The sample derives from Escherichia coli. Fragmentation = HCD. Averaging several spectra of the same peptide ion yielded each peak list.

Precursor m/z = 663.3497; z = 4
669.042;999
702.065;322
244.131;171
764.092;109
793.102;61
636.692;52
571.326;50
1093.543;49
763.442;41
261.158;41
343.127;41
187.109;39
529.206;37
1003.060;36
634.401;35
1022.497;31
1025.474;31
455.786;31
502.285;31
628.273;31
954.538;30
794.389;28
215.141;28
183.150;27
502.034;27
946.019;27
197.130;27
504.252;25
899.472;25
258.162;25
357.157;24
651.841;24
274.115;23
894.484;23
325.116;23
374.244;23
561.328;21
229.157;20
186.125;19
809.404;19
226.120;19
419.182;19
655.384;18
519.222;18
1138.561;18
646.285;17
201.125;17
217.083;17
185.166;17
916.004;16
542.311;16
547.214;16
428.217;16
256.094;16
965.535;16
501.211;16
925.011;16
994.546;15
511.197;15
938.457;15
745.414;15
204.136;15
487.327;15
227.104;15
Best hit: GDTSWVPPEMIERIEVLRGPAAAR
Probability correct: 0.90
Competing matches: none
Molecular formula: C116H188N34O35S
Bonds covered: 8 of 23
From protein: Ferrienterobactin receptor (fepA, P05825)
Residues: 131-154
Stretches of unproven order: G1-T3, P8-E9, M10-E15, V16-R18, G19-R24
Ion assignments:
669.042;999 [y18^3+]
702.065;322 [y19^3+]
244.131;171 [none]
764.092;109 [y20^3+]
793.102;61 [y21^3+]
636.692;52 [y17^3+]
571.326;50 [none]
1093.543;49 [none]
763.442;41 [none]
261.158;41 [none]
343.127;41 [b4-H2O]
187.109;39 [none]
529.206;37 [b5-H2O]
1003.060;36 [y18^2+]
634.401;35 [none]
1022.497;31 [none]
1025.474;31 [none]
455.786;31 [y9^2+]
502.285;31 [none]
628.273;31 [b6-H2O]
954.538;30 [y17^2+]
794.389;28 [none]
215.141;28 [none]
183.150;27 [none]
502.034;27 [none]
946.019;27 [y17-NH3^2+]
197.130;27 [internal-VP]
504.252;25 [none]
899.472;25 [none]
258.162;25 [none]
357.157;24 [none]
651.841;24 [none]
274.115;23 [none]
894.484;23 [none]
325.116;23 [none]
374.244;23 [none]
561.328;21 [y15^3+]
229.157;20 [none]
186.125;19 [none]
809.404;19 [none]
226.120;19 [internal-GPA]
419.182;19 [none]
655.384;18 [none]
519.222;18 [a5]
1138.561;18 [none]
646.285;17 [b6]
201.125;17 [none]
217.083;17 [internal-DT]
185.166;17 [none]
916.004;16 [none]
542.311;16 [y6]
547.214;16 [b5]
428.217;16 [none]
256.094;16 [b3-H2O]
965.535;16 [none]
501.211;16 [none]
925.011;16 [none]
994.546;15 [y18-NH3^2+]
511.197;15 [none]
938.457;15 [none]
745.414;15 [none]
204.136;15 [none]
487.327;15 [none]
227.104;15 [internal-PE]